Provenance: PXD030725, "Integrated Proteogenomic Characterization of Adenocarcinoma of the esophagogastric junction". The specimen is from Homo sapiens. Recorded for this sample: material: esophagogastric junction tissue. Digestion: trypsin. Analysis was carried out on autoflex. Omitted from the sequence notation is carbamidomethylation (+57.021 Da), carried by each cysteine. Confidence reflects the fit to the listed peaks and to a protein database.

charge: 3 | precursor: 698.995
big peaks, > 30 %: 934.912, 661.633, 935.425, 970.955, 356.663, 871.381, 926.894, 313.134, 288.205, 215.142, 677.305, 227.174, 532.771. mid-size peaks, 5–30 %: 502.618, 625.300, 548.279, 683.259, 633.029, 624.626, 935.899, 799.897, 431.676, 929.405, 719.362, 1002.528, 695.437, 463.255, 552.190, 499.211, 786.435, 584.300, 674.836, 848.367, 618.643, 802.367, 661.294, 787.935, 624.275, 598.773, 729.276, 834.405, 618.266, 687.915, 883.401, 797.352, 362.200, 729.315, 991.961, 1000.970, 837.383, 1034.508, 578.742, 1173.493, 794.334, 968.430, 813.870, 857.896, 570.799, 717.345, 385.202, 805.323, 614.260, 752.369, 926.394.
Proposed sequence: LIQFHFHWGSLDGQGSEH
Confidence: 70%
Fragment annotation: [(227.174, "b2"), (385.202, "b6-NH3^2+"), (614.260, "y6"), (729.276, "y7"), (786.435, "b6"), (797.352, "y14^2+"), (926.394, "y16-NH3^2+"), (929.405, "y9"), (934.912, "y16^2+"), (968.430, "y10-H2O")]